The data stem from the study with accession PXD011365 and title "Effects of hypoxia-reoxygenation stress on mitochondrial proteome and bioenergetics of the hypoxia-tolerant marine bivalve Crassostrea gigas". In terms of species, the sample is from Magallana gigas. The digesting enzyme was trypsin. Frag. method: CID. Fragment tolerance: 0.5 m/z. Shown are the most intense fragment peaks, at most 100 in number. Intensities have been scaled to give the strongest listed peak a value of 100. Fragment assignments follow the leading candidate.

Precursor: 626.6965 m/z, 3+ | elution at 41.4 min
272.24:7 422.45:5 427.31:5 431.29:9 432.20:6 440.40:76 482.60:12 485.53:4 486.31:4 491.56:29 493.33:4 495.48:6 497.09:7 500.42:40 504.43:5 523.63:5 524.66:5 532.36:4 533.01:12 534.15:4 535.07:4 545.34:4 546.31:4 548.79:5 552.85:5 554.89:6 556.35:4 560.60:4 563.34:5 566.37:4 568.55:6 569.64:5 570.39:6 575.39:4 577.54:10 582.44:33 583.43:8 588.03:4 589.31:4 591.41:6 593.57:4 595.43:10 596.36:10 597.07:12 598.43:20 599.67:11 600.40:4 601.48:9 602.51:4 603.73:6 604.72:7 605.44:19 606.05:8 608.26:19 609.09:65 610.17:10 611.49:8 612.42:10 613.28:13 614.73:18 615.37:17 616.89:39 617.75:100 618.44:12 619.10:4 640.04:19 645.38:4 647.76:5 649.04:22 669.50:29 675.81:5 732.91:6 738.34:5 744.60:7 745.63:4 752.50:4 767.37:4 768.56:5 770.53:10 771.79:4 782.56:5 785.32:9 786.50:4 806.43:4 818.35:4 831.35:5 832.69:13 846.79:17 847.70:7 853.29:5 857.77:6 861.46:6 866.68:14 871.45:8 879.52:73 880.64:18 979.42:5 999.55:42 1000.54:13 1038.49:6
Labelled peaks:
- y8 2+, 440.40
- y8, 879.52
- b9, 999.55
- b9 2+, 500.42
- y5, 582.44
- y6, 669.50
- b12 2+, 649.04
- b11 2+, 605.44
- b12-H2O 2+, 640.04
- y8 M+1, 880.64
- b16 2+, 866.68
- b9 M+1, 1000.54
- y15 2+, 832.69
- b7, 770.53
- b11-H2O 2+, 596.36
- y5 M+1, 583.43
- b8, 871.45
- y7, 782.56
Sequences that fit:
- TIKGQLETQPLSPPLQK	high
Mods: none
Calculated monoisotopic mass: 1877.0622 Da
Backbone bonds with an ion: 8 of 16
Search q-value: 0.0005
Precursor neutral mass: 1877.068 Da
Order taken from the database: T1-I2, K3-E7, P13-Q16